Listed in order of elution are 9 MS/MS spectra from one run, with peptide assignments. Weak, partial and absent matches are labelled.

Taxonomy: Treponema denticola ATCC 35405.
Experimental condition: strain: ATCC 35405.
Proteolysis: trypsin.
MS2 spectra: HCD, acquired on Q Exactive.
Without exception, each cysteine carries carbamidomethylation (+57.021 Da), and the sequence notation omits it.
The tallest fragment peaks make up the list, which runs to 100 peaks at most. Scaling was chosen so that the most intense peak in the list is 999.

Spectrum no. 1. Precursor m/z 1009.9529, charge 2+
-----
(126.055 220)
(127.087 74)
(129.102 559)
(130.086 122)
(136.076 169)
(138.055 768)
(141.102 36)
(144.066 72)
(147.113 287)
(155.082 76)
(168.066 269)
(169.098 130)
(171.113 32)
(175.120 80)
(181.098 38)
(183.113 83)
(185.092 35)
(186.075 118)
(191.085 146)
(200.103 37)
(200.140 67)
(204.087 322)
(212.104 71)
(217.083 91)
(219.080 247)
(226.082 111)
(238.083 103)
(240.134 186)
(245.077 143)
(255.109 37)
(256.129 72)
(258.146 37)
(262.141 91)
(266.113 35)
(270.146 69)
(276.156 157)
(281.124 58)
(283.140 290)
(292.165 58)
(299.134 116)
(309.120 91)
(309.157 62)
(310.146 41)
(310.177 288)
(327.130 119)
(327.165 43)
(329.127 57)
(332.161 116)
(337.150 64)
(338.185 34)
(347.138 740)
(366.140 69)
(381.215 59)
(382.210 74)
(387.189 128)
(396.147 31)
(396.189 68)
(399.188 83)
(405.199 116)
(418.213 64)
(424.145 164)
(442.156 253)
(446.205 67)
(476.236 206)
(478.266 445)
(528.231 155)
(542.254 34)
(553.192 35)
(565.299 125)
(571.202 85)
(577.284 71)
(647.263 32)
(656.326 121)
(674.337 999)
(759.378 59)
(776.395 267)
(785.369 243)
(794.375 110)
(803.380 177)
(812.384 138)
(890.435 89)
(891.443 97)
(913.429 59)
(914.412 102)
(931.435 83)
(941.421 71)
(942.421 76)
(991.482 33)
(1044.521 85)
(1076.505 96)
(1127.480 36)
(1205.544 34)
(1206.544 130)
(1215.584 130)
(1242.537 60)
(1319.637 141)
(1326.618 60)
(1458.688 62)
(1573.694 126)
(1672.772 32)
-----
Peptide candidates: no confident match

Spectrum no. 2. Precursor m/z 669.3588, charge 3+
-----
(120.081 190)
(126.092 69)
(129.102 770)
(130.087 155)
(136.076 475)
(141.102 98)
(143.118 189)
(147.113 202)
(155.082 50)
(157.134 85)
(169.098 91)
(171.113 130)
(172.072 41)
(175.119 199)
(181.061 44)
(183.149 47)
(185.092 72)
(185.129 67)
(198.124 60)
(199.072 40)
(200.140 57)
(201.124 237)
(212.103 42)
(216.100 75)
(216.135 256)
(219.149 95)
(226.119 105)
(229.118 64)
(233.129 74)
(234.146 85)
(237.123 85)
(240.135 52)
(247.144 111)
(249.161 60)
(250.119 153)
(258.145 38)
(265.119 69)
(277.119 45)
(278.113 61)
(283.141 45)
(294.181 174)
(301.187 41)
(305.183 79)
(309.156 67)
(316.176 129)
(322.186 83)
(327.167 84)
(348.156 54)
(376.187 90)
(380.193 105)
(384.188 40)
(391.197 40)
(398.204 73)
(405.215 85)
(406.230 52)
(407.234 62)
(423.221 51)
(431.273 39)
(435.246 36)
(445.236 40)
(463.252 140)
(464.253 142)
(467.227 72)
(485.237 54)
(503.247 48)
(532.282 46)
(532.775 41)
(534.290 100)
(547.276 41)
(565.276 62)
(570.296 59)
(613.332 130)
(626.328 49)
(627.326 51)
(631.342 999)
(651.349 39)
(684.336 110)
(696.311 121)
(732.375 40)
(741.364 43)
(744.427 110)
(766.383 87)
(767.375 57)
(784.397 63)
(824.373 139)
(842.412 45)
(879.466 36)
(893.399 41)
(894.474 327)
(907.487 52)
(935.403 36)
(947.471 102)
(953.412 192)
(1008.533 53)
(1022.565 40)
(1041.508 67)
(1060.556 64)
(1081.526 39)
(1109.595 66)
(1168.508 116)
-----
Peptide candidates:
1. (ac)-KKEANGNITTYIPAGTASK - 90%
Theoretical neutral mass: 2005.0480 Da
Bond coverage: 14 of 18
Peak identities: 129.102 = y1-H2O+, 130.087 = y1-NH3+, 136.076 = imm(Y), 141.102 = b2-H2O++, 143.118 = a1+, 147.113 = y1+, 171.113 = b1+, 216.135 = y2-H2O+, 226.119 = internal-PAG, 234.146 = y2+, 305.183 = y3+, 316.176 = y7++, 327.167 = b6-NH3++, 384.188 = b7-NH3++, 398.204 = internal-PAGTA, 406.230 = y4+, 463.252 = y5+, 485.237 = internal-PAGTAS, 534.290 = y6+, 613.332 = b5+, 631.342 = y7+, 744.427 = y8+, 766.383 = b7-H2O+, 767.375 = b7-NH3+, 784.397 = b7+, 879.466 = b8-H2O+, 907.487 = y9+, 1008.533 = y10+, 1109.595 = y11+

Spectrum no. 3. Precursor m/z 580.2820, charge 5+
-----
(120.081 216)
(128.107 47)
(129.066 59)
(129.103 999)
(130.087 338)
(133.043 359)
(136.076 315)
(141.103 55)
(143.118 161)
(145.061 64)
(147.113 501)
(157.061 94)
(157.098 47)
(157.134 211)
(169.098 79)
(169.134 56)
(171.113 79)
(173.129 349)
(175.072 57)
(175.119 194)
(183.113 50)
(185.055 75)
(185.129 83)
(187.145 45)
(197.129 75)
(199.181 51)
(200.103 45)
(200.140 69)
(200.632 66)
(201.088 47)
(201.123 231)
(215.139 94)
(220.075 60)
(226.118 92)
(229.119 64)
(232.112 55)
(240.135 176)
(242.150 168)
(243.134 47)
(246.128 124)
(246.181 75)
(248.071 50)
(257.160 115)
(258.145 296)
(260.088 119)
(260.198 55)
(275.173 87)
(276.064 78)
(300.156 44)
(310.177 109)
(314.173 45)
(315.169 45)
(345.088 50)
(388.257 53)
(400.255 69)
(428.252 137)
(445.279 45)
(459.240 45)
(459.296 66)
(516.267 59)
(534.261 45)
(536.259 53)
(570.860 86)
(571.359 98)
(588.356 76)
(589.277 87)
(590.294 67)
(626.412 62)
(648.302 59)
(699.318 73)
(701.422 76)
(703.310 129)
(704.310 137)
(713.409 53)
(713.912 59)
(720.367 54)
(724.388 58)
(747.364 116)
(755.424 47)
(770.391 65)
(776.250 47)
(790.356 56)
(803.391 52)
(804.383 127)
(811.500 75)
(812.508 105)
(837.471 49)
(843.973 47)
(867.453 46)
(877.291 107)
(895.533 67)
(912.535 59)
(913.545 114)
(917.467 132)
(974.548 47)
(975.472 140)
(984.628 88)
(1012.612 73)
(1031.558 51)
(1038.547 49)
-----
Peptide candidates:
1. KEGICDSCSGDLM(ox)IRPDDKIEAIQK selected as M+3 - 90%
Theoretical neutral mass: 2893.3620 Da
Bond coverage: 10 of 24
Peak identities: 129.103 = y1-H2O+, 130.087 = y1-NH3+, 133.043 = imm(C(cam)), 147.113 = y1+, 240.135 = b2-H2O+, 257.160 = y2-H2O+, 258.145 = b2+, 275.173 = y2+, 315.169 = b3+, 388.257 = y3+, 400.255 = a4+, 428.252 = b4+, 459.296 = y4+, 701.422 = y6+, 703.310 = b6+, 704.310 = b6+ isotope, 713.409 = y12++, 713.912 = y12++ isotope, 811.500 = y7-H2O+, 812.508 = y7-H2O+ isotope

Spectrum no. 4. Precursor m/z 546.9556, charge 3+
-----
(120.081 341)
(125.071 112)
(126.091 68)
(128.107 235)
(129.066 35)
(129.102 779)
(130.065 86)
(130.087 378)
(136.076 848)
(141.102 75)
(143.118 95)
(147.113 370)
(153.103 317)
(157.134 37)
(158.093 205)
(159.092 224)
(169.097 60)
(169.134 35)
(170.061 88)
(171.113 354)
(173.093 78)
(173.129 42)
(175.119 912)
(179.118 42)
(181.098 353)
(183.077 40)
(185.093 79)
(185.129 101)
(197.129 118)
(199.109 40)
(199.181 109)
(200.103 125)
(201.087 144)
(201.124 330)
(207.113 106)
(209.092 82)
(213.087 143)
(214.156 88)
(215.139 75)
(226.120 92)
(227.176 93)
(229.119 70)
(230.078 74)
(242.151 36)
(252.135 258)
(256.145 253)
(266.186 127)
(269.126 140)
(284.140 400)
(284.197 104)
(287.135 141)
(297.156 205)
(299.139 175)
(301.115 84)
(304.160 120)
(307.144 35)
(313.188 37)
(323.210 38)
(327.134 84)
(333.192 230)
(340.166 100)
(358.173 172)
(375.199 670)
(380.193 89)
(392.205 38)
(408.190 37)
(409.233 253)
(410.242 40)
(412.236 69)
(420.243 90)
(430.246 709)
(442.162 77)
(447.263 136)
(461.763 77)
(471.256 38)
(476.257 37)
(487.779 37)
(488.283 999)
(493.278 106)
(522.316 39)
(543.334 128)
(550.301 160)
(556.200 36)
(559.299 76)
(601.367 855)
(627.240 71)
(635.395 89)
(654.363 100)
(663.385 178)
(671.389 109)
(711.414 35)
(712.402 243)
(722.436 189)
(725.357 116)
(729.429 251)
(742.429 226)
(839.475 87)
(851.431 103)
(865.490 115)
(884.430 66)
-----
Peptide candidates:
1. (ac)-LKYYDNAQLLAER - 85%
Theoretical neutral mass: 1637.8413 Da
Bond coverage: 9 of 12
Peak identities: 128.107 = a1+, 136.076 = imm(Y), 158.093 = y1-NH3+, 175.119 = y1+, 266.186 = b2-H2O+, 284.197 = b2+, 287.135 = y2-NH3+, 297.156 = b4-NH3++, 301.115 = internal-DNA, 304.160 = y2+, 313.188 = internal-AQL, 358.173 = y3-NH3+, 375.199 = y3+, 442.162 = internal-YYD, 447.263 = b3+, 471.256 = y4-NH3+, 488.283 = y4+, 601.367 = y5+, 711.414 = y6-H2O+, 712.402 = y6-NH3+, 725.357 = b5+, 729.429 = y6+

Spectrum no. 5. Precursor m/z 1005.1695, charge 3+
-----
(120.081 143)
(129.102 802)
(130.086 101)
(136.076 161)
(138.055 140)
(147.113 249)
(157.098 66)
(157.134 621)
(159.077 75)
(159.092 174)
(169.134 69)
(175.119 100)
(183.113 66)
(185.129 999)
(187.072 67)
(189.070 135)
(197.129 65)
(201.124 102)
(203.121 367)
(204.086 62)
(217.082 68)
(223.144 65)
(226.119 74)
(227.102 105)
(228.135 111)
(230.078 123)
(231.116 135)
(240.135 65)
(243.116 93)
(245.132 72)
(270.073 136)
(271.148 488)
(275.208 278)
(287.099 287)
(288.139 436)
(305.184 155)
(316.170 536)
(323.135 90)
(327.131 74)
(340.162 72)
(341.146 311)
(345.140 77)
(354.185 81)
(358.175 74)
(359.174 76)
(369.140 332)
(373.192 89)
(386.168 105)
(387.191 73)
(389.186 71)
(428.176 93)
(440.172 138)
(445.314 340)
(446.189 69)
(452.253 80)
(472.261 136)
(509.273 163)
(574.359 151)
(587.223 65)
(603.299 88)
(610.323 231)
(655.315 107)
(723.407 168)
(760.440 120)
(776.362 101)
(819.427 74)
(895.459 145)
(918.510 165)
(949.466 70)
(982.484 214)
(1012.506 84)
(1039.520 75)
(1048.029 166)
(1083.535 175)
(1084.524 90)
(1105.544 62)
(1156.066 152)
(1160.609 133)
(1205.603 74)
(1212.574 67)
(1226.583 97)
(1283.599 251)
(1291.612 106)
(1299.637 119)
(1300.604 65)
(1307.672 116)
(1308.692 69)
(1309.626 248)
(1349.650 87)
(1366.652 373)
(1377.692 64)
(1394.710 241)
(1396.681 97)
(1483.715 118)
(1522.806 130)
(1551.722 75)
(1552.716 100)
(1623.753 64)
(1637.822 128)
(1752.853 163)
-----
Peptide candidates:
1. ALMVGMVTDAGTIDDKSFNQGTWEGIKK selected as M+1 - 99%
Theoretical neutral mass: 3011.4732 Da
Bond coverage: 21 of 27
Peak identities: 120.081 = imm(F), 129.102 = y1-H2O+, 130.086 = y1-NH3+, 147.113 = y1+, 157.134 = a2+, 159.092 = imm(W), 185.129 = b2+, 275.208 = y2+, 288.139 = internal-MVG, 316.170 = b3+, 345.140 = internal-TDAG, 387.191 = internal-VTDA, 389.186 = internal-GMVT, 445.314 = y4+, 446.189 = internal-DDKS, 472.261 = b5+, 574.359 = y5+, 603.299 = b6+, 760.440 = y6+, 819.427 = y14++, 918.510 = y8+, 1012.506 = y18++, 1039.520 = y19-NH3++, 1048.029 = y19++, 1105.544 = y20++, 1156.066 = y21++, 1160.609 = y10+, 1205.603 = y22++, 1299.637 = y24++, 1307.672 = y11+, 1377.692 = y12-NH3+, 1394.710 = y12+, 1522.806 = y13+, 1637.822 = y14+, 1752.853 = y15+

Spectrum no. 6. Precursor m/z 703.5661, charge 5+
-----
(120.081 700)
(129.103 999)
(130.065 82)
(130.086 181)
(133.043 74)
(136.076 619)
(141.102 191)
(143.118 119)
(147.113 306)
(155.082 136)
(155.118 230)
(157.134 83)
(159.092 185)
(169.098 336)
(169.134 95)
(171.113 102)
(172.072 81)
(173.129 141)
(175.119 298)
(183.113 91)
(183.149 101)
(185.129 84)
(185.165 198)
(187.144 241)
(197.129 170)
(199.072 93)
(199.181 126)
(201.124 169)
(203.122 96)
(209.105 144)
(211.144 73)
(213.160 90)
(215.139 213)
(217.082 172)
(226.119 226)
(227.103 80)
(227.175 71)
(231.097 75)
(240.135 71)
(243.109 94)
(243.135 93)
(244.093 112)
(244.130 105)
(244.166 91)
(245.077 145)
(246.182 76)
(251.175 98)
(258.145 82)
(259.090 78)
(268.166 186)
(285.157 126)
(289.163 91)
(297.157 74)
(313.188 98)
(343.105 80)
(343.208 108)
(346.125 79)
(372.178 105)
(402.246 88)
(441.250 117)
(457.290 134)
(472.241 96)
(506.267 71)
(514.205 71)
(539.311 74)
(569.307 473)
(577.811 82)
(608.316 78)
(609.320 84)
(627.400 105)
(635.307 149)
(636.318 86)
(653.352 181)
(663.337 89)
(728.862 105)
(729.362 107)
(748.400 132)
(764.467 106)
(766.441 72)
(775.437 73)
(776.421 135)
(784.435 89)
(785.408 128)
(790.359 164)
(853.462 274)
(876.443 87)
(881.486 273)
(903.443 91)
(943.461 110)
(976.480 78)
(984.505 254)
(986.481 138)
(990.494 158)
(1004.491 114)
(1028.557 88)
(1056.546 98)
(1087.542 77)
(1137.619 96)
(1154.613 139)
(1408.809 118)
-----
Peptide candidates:
1. KYLEELTEDQTLVMESGHPLGLFPSKPEAPR selected as M+2 - 90%
Theoretical neutral mass: 3510.7705 Da
Bond coverage: 9 of 30
Peak identities: 120.081 = imm(F), 136.076 = imm(Y), 175.119 = y1+, 268.166 = internal-PLG, 285.157 = y5++, 313.188 = internal-PSK, 343.208 = y3+, 346.125 = internal-TED, 372.178 = internal-LEE, 441.250 = y8++, 506.267 = y9-NH3++, 569.307 = y5+, 663.337 = b5+, 776.421 = b6+, 784.435 = y7+, 881.486 = y8+, 903.443 = b15-NH3++, 1028.557 = y9+, 1408.809 = y13+

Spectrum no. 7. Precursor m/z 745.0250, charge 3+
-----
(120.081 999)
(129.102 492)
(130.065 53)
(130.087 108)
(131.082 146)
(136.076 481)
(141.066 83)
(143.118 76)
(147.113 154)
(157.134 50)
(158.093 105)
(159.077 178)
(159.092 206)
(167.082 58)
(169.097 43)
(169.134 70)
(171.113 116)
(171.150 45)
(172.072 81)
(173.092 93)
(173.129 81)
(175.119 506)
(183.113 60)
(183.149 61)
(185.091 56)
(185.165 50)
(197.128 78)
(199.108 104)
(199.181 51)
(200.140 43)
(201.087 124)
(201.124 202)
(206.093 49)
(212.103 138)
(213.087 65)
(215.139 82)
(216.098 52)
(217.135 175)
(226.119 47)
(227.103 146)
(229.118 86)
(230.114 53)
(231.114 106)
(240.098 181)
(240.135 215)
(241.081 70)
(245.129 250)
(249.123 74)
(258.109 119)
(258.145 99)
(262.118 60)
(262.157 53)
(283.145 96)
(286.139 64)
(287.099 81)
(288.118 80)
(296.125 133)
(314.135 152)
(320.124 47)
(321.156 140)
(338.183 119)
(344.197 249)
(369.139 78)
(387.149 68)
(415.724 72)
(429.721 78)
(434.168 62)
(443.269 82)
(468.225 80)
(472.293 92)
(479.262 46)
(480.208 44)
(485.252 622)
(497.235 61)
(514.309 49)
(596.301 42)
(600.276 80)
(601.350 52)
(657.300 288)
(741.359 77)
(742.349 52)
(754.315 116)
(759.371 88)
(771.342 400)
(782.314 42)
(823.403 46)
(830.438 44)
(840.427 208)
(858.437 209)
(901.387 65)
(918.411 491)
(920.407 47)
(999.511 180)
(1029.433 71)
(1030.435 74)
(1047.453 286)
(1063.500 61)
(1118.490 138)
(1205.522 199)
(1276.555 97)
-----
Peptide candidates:
1. (ac)-TNEKPFVVASAEFNGDFYR - 90%
Theoretical neutral mass: 2232.0487 Da
Bond coverage: 15 of 18
Peak identities: 120.081 = imm(F), 131.082 = internal-AS-CO, 136.076 = imm(Y), 141.066 = internal-AS-H2O, 143.118 = internal-VA-CO, 158.093 = y1-NH3+, 159.077 = internal-AS, 171.113 = internal-VA, 172.072 = internal-NG, 173.092 = internal-AE-CO, 175.119 = y1+, 201.087 = internal-AE, 217.135 = internal-PF-CO, 230.114 = a2+, 240.098 = b2-H2O+, 240.135 = internal-EK-H2O, 241.081 = b2-NH3+, 245.129 = internal-PF, 249.123 = b4-H2O++, 258.109 = b2+, 258.145 = internal-EK, 262.118 = internal-FN, 287.099 = internal-NGD, 288.118 = internal-SAE, 320.124 = internal-GDF, 321.156 = y2-NH3+, 338.183 = y2+, 344.197 = internal-PFV, 369.139 = b3-H2O+, 387.149 = b3+, 429.721 = b7++, 434.168 = internal-FNGD, 468.225 = y3-NH3+, 472.293 = internal-KPFV, 485.252 = y3+, 497.235 = b4-H2O+, 600.276 = y4+, 657.300 = y5+, 741.359 = b6-H2O+, 754.315 = y6-NH3+, 759.371 = b6+, 771.342 = y6+, 830.438 = a7+, 840.427 = b7-H2O+, 858.437 = b7+, 901.387 = y7-NH3+, 918.411 = y7+, 1030.435 = y8-NH3+, 1047.453 = y8+, 1118.490 = y9+, 1205.522 = y10+, 1276.555 = y11+

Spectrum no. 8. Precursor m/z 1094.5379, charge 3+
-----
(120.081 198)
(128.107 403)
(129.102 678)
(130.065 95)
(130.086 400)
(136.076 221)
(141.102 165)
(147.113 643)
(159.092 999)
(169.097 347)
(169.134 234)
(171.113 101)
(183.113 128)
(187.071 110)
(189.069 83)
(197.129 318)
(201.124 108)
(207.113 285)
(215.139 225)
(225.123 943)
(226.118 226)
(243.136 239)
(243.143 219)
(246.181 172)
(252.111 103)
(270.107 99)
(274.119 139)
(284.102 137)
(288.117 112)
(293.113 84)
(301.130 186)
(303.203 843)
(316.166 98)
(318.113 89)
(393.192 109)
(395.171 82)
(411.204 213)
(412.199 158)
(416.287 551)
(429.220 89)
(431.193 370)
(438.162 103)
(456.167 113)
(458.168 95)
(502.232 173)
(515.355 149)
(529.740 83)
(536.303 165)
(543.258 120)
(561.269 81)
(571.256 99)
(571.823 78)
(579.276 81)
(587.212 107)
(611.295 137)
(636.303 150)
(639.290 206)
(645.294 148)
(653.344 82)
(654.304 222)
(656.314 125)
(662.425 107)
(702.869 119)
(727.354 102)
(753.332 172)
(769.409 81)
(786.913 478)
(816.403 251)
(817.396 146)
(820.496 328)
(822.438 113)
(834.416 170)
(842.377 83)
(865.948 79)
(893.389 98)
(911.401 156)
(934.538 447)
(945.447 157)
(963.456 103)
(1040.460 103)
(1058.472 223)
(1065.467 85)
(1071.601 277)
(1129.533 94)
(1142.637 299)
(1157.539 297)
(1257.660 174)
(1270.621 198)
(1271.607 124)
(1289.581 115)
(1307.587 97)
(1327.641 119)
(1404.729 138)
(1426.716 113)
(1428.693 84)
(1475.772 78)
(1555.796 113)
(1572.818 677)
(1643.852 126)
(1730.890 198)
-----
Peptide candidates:
1. (ac)-LSWNKYEGTEGMISAPAFDAHNGTFVIGVK - 90%
Theoretical neutral mass: 3280.5863 Da
Bond coverage: 23 of 29
Peak identities: 120.081 = imm(F), 128.107 = a1+, 129.102 = y1-H2O+, 130.086 = y1-NH3+, 136.076 = imm(Y), 141.102 = internal-AP-CO, 147.113 = y1+, 159.092 = imm(W), 169.097 = internal-AP, 171.113 = internal-IG, 183.113 = internal-IS-H2O, 187.071 = internal-EG, 189.069 = internal-GM, 201.124 = internal-IS, 215.139 = a2+, 225.123 = b2-H2O+, 243.136 = b2+, 243.143 = internal-NK, 246.181 = y2+, 252.111 = internal-HN, 270.107 = internal-EGT-H2O, 274.119 = internal-SW, 288.117 = internal-EGT, 293.113 = internal-YE, 301.130 = internal-WN, 303.203 = y3+, 316.166 = internal-PAF, 318.113 = internal-EGM, 411.204 = b3-H2O+, 416.287 = y4+, 429.220 = b3+, 431.193 = internal-PAFD, 502.232 = b8-NH3++, 515.355 = y5+, 536.303 = y10++, 543.258 = b4+, 561.269 = b9++, 571.823 = y11++, 639.290 = internal-PAFDAH, 645.294 = b11-H2O++, 653.344 = b5-H2O+, 654.304 = b11++, 662.425 = y6+, 702.869 = y13++, 786.913 = y15++, 816.403 = b6-H2O+, 817.396 = b6-NH3+, 820.496 = y8+, 822.438 = y16++, 834.416 = b6+, 865.948 = y17++, 934.538 = y9+, 945.447 = b7-H2O+, 963.456 = b7+, 1071.601 = y10+, 1142.637 = y11+, 1257.660 = y12+, 1289.581 = b11-H2O+, 1307.587 = b11+, 1404.729 = y13+, 1475.772 = y14+, 1555.796 = y15-NH3+, 1572.818 = y15+, 1643.852 = y16+, 1730.890 = y17+

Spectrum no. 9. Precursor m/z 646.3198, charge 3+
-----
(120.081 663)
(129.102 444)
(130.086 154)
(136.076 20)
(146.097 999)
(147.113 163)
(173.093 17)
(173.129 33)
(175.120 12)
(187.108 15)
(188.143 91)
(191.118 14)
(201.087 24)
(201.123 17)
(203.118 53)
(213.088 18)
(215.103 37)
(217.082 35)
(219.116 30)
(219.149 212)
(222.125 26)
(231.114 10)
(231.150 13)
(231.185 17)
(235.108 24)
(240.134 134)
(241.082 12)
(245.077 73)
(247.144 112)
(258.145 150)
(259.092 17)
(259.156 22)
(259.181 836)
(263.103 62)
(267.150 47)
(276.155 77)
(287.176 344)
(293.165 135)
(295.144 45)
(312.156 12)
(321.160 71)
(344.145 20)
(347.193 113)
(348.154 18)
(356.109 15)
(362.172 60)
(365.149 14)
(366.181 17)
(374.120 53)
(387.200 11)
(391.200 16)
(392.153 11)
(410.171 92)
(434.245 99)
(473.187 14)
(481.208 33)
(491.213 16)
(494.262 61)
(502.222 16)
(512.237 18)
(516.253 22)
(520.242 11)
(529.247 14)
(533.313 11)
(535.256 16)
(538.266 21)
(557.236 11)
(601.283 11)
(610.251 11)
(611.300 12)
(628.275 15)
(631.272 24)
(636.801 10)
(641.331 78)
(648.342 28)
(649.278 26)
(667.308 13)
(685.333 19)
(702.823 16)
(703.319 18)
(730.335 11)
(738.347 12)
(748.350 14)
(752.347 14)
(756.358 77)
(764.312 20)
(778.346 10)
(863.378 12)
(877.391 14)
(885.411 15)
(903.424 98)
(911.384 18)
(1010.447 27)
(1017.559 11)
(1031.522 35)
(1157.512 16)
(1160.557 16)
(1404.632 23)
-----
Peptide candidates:
1. (+26)-LFFVDEEKFDFFAEK - 90%
Theoretical neutral mass: 1935.9295 Da
Bond coverage: 13 of 14
Peak identities: 120.081 = imm(F), 129.102 = y1-H2O+, 130.086 = y1-NH3+, 147.113 = y1+, 173.093 = internal-AE-CO, 187.108 = internal-VD-CO, 201.087 = internal-AE, 215.103 = internal-VD, 217.082 = internal-DE-CO, 219.149 = internal-FV-CO, 235.108 = internal-FD-CO, 241.082 = internal-EE-H2O, 245.077 = internal-DE, 247.144 = internal-FV, 258.145 = y2-H2O+, 259.092 = internal-EE, 259.181 = a2+, 263.103 = internal-FD, 267.150 = internal-FF-CO, 276.155 = y2+, 287.176 = b2+, 295.144 = internal-FF, 344.145 = internal-VDE, 347.193 = y3+, 348.154 = internal-FAE, 356.109 = internal-DEE-H2O, 362.172 = internal-FVD, 366.181 = internal-FFA, 374.120 = internal-DEE, 391.200 = internal-KFD, 410.171 = internal-FDF, 434.245 = b3+, 473.187 = internal-VDEE, 481.208 = internal-DFFA, 491.213 = internal-FVDE, 494.262 = y4+, 520.242 = internal-EKFD, 533.313 = b4+, 538.266 = internal-KFDF, 557.236 = internal-FDFF, 641.331 = y5+, 648.342 = b5+, 702.823 = y11++, 703.319 = y11++ isotope, 738.347 = y6-H2O+, 756.358 = y6+, 885.411 = y7-H2O+, 903.424 = y7+, 1031.522 = y8+, 1160.557 = y9+, 1404.632 = y11+